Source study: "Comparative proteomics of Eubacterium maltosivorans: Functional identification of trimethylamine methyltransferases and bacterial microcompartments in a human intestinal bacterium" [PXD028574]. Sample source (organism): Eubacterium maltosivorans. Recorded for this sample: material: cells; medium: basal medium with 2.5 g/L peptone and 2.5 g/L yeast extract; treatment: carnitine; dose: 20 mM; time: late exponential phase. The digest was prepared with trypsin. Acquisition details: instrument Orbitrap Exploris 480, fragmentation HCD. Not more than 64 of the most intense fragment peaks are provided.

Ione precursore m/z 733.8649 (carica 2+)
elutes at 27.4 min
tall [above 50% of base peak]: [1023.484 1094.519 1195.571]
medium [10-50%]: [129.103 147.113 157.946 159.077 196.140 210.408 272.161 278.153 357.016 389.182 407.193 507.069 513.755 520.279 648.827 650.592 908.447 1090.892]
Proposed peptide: TGLTADC(+71.04)TILEMK
Chance of being right: 0.70
Next best: none of these (0.30)
Assigned peaks: y1-H2O (129.103), y1 (147.113), b2 (159.077), b3 (272.161), y2 (278.153), y3-H2O (389.182), y3 (407.193), y4 (520.279), y7 (908.447), y8 (1023.484), y9 (1094.519), y10 (1195.571)